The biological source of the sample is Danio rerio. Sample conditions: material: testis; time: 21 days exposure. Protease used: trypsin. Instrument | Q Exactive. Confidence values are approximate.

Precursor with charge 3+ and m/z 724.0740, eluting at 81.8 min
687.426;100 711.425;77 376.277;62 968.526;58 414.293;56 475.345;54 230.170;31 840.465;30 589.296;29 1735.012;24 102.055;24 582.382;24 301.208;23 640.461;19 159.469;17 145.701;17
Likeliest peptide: [TMT6plex]-ALPAEEQMISALPDVK[TMT6plex]
Chance of being right: 99%
PTMs: a TMT 6/10/11-plex tag on the N-terminus and a TMT 6/10/11-plex tag on K16
Chemical formula: C91[13C]8H166N20[15N]2O29S
Calculated mass: 2169.2121 Da
Share of listed intensity explained: 84%
Cleavages seen: 9 of 15
Species: Danio rerio
Order taken from the database: P3-A4, M8-L12, P13-D14
Fragment matches: 376.277 = y1 +K[TMT6plex]; 475.345 = y2 +V; 687.426 = y4 +PD; 301.208 = b1 +[TMT6plex]-A; 414.293 = b2 +L; 582.382 = b4 +PA; 711.425 = b5 +E; 840.465 = b6 +E; 968.526 = b7 +Q; 102.055 = Imm-E; 230.170 = intact tag